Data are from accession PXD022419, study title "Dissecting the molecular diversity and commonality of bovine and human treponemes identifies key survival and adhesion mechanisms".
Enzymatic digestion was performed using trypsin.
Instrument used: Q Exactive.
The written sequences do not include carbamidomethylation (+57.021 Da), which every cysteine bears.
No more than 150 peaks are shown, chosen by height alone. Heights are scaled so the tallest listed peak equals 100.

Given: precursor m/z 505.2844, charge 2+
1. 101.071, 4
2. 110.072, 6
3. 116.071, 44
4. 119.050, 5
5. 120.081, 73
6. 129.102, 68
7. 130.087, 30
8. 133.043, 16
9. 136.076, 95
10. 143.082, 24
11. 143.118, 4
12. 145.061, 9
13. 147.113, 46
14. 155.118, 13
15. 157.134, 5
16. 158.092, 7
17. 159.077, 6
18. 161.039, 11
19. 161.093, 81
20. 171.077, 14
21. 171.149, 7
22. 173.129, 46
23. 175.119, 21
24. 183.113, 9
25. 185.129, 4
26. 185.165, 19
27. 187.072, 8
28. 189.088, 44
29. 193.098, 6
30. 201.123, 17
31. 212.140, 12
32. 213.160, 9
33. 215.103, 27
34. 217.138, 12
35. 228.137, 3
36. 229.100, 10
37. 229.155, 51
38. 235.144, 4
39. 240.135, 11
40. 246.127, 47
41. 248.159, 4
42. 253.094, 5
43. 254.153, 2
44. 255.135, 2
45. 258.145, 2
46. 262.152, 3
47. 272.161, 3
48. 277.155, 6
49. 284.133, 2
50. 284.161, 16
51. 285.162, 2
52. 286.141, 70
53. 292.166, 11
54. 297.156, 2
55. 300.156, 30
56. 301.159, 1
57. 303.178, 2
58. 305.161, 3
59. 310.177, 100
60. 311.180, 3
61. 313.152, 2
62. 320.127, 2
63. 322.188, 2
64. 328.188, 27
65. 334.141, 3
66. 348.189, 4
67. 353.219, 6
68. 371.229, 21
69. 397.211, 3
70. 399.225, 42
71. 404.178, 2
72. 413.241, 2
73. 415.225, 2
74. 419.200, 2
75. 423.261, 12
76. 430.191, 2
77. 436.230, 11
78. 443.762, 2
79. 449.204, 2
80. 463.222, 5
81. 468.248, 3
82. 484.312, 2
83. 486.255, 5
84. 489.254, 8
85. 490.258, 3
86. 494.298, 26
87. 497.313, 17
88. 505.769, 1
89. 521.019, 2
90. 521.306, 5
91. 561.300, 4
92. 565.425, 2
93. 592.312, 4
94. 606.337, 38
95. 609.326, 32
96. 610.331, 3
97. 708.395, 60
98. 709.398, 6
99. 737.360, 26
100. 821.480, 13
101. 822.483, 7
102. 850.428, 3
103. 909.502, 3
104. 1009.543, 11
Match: TSIVDAIYK
Probability correct: 99%
Mods: none
Matched intensity: 52%
Cleavages seen: 7 of 8
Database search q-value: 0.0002
Order not shown by the fragments: T1-S2
Identified fragments:
  129.102 y_1-H2O+
  130.087 y_1-NH3+
  136.076 immonium Y
  147.113 y_1+
  161.093 a_2+
  171.077 b_2-H2O+
  189.088 b_2+
  284.161 b_3-H2O+
  285.162 b_3-H2O+ iso1
  286.141 VDA internal
  292.166 y_2-H2O+
  300.156 DAI internal
  301.159 DAI internal iso1
  310.177 y_2+
  311.180 y_2+ iso1
  328.188 IVD internal
  399.225 IVDA internal
  423.261 y_3+
  463.222 DAIY internal
  494.298 y_4+
  609.326 y_5+
  610.331 y_5+ iso1
  708.395 y_6+
  709.398 y_6+ iso1
  821.480 y_7+
  822.483 y_7+ iso1